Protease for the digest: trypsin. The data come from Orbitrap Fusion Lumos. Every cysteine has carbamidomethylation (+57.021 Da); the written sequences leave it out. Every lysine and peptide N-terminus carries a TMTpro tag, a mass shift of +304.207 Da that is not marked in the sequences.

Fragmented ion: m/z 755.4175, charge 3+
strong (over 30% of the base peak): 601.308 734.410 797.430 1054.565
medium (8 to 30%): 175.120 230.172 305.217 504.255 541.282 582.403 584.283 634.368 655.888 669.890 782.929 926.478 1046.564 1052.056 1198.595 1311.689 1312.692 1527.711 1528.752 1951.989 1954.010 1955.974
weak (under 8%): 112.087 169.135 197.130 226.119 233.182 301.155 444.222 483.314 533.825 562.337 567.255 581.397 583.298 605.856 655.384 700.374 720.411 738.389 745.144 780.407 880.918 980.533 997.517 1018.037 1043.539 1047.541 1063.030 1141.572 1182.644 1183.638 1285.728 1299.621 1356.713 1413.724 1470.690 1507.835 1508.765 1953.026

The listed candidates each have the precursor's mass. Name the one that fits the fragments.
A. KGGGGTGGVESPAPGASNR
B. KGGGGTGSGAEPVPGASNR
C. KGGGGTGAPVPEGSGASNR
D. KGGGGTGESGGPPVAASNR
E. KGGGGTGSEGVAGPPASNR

Candidate B. Ion matches (b and y): 12 for A, 21 for B, 10 for C, 9 for D and 10 for E.

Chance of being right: 99%
Peak identities: 797.43 -> y(8) | 601.31 -> y(6) | 734.41 -> b(11)^2+ | 175.12 -> y(1) | 584.28 -> y(6)-NH3 | 634.37 -> b(9)^2+ | 1527.71 -> y(18) | 669.89 -> b(10)^2+ | 926.48 -> y(9) | 305.22 -> tag ion | 504.26 -> y(5) | 1198.60 -> y(13) | 782.93 -> b(12)^2+ | 997.52 -> y(10) | 169.14 -> int(PV-CO) | 301.16 -> y(6)^2+ | 605.86 -> b(8)^2+ | 700.37 -> y(7) | 533.83 -> b(6)^2+ | 562.34 -> b(7)^2+ | 1141.57 -> y(12) | 1299.62 -> y(14) | 112.09 -> immonium R-NH3 | 583.30 -> y(6)-H2O | 780.41 -> y(8)-NH3 | 1470.69 -> y(17) | 483.31 -> b(5)^2+ | 197.13 -> int(PV) | 226.12 -> int(PGA)